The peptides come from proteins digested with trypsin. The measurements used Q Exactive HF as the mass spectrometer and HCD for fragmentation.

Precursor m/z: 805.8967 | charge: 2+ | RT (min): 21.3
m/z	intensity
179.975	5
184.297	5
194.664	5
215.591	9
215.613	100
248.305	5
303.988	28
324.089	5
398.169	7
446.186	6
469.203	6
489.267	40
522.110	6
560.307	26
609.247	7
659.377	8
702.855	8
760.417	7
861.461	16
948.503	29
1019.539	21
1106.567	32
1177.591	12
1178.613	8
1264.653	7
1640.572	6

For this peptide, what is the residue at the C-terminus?
K (lysine).

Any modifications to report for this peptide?
No, nothing to report.

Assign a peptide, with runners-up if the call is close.
TSTGSASASTTVAPTGSK
Certainty: confident

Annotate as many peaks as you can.
489.267 [y(5)+], 1106.567 [y(12)+], 948.503 [y(10)+], 560.307 [y(6)+], 1019.539 [y(11)+], 861.461 [y(9)+], 1177.591 [y(13)+], 659.377 [y(7)+], 702.855 [y(16)-H2O++], 1264.653 [y(14)+], 760.417 [y(8)+]

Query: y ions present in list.
y5, y6, y7, y8, y9, y10, y11, y12, y13 and y14.

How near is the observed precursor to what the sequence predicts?
Calculated m/z: 805.8970; error: -0.4 ppm.